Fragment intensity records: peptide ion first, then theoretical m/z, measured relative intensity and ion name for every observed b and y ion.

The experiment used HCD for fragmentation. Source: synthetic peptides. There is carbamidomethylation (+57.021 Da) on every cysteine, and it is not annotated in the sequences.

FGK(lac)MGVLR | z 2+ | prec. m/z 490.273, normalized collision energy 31
175.119	54	y1
205.097	16	b2
288.170	2	y5²⁺
288.203	28	y2
346.675	1	b6²⁺
387.271	10	y3
388.228	12	y6²⁺
403.217	2	b7²⁺
405.213	72	b3
416.739	1	y7²⁺
444.293	88	y4
575.333	100	y5
692.344	3	b6
775.449	32	y6
832.471	63	y7

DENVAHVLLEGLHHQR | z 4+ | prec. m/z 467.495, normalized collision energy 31
175.119	100	y1
193.103	3	y4³⁺
220.622	10	y3²⁺
245.077	23	b2
289.151	16	y4²⁺
303.178	12	y2
333.646	3	b6²⁺
345.693	2	y5²⁺
359.120	5	b3
374.204	33	y6²⁺
438.725	27	y7²⁺
439.722	6	b8²⁺
440.236	42	y3
446.918	18	y11³⁺
470.597	18	y12³⁺
495.267	23	y8²⁺
496.264	6	b9²⁺
503.620	8	y13³⁺
522.267	13	b14³⁺
541.634	22	y14³⁺
551.809	34	y9²⁺
577.295	43	y4
584.648	7	y15³⁺
589.296	7	b11²⁺
601.344	34	y10²⁺
669.873	16	y11²⁺
690.379	59	y5
705.392	17	y12²⁺
747.401	10	y6
989.528	3	y8
1102.612	1	y9

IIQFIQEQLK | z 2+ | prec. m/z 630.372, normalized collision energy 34
147.113	35	y1
227.175	87	b2
260.197	10	y2
355.234	17	b3
388.255	40	y3
502.302	11	b4
517.298	41	y4
645.357	57	y5
758.441	100	y6
1146.652	24	y9

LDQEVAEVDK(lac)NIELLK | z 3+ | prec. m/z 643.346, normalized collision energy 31
147.113	100	y1
187.144	5	y3²⁺
229.118	42	b2
260.197	55	y2
357.177	68	b3
373.281	33	y3
465.287	4	y7²⁺
486.219	34	b4
502.324	32	y4
522.800	8	y8²⁺
572.335	5	y9²⁺
585.288	25	b5
615.408	23	y5
636.856	1	y10²⁺
656.325	31	b6
672.374	1	y11²⁺
713.857	2	b12²⁺
729.451	50	y6
778.378	2	b13²⁺
785.368	31	b7
884.436	8	b8
891.462	10	b15²⁺
929.567	24	y7
999.463	5	b9
1044.594	49	y8
1143.662	13	y9
1272.705	1	y10
1343.742	5	y11
1555.749	1	b13